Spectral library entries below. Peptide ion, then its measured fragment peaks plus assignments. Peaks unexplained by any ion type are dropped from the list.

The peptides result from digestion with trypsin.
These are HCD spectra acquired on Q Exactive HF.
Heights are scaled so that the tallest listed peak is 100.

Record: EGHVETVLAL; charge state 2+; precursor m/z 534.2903
74.0606	3	imm(T)
84.0451	12	imm(E-H2O)
86.0971	100	imm(L/I)
102.0553	4	a1
110.0717	12	imm(H)
132.1022	19	y1
185.1288	8	y2-H2O
203.1396	11	y2
306.1200	3	b3-H2O
324.1302	10	b3
423.1997	6	b4
552.2435	5	b5
635.2778	9	b6-H2O
653.2883	7	b6
734.3462	10	b7-H2O
752.3597	5	b7
865.4517	5	b8
Est. probability: 0.99

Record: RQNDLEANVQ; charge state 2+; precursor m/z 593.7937
84.0448	41	imm(E-H2O)
86.0968	50	imm(L/I)
87.0557	24	imm(N)
101.0713	20	imm(Q)
102.0553	24	imm(E)
112.0869	7	imm(R-NH3)
129.0653	6	y1-H2O
130.0498	77	y1-NH3
147.0762	100	y1
158.0921	7	internal-AN-CO
186.0875	15	internal-AN
229.1176	6	y2-NH3
246.1447	23	y2
399.2096	7	b3
497.2115	13	b4-NH3
514.2365	66	b4
627.3188	25	b5
756.3611	56	b6
799.4014	15	a7
827.4023	31	b7
913.4512	26	a8
941.4431	75	b8
Est. probability: 0.99